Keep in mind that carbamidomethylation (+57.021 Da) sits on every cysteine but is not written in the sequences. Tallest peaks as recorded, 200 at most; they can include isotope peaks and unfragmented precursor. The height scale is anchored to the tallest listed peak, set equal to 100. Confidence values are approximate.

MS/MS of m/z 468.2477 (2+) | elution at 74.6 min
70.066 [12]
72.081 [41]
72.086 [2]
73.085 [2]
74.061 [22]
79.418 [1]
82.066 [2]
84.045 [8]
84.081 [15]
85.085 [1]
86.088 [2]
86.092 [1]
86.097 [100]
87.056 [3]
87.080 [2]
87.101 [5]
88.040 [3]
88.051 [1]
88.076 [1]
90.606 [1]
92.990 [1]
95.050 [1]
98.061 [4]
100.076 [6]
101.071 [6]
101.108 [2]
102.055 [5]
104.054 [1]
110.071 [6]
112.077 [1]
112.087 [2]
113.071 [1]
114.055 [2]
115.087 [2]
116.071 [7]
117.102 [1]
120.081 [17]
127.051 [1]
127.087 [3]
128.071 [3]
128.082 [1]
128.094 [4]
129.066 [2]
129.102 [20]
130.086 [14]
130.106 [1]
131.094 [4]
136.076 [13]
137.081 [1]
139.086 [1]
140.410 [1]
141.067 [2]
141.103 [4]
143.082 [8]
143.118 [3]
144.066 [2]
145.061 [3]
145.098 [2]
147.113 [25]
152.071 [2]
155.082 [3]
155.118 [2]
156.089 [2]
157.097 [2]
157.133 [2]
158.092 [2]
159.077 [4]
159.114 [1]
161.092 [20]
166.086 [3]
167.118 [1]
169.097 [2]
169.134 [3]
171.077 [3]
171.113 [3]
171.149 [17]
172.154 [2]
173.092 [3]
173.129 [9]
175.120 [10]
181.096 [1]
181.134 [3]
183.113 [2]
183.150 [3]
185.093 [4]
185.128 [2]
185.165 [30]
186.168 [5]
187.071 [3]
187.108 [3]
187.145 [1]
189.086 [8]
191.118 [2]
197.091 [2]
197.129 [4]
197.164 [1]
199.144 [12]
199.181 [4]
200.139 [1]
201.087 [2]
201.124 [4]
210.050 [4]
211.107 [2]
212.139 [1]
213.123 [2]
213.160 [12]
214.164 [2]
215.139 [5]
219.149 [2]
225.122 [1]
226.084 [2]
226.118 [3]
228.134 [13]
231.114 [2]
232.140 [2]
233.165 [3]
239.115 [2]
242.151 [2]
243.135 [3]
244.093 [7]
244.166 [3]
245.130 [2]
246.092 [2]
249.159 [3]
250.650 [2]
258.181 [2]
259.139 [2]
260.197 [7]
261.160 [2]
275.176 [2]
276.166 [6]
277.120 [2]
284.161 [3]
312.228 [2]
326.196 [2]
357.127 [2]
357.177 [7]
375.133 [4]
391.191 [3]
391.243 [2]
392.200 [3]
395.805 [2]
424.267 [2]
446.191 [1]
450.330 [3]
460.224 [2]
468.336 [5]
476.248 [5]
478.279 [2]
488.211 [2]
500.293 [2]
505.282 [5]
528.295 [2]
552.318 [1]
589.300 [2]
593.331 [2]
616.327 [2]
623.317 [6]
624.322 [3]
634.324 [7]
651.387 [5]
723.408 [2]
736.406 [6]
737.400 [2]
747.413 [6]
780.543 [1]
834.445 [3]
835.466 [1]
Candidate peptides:
  TSLENMIK (confidence 99%)
Mods: none; Chemical formula: C39H70N10O14S; Monoisotopic mass: 934.4794 Da; Protein: Annexin (nex-2, Q27512); Position in protein: 470-477; Species: Caenorhabditis elegans; Precursor neutral mass: 934.481 Da; Residues whose order the peaks leave open: none
Fragment assignments: 86.097: Imm-L/I | 147.113: y1+ | 74.061: a1+ | 129.102: y1-H2O+ | 161.092: a2+ | 84.081: Imm-K-NH3 | 130.086: y1-NH3+ | 189.086: b2+ | 84.045: Imm-E-H2O | 357.177: internal LEN | 260.197: y2+ | 634.324: y5+ | 747.413: y6+ | 87.101: Imm-L/I isotope | 505.282: y4+ | 102.055: Imm-E | 375.133: internal ENM | 834.445: y7+ | 171.077: b2-H2O+ | 87.056: Imm-N | 284.161: b3-H2O+ | 391.243: y3+ | 101.108: Imm-K | 357.127: internal ENM-H2O | 104.054: Imm-M | 85.085: Imm-K-NH3 isotope | 130.106: y1-H2O+ isotope

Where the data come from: The study's record names Caenorhabditis elegans and Homo sapiens. Peptides were generated by digestion with trypsin. Acquisition details: instrument Q Exactive HF, fragmentation HCD.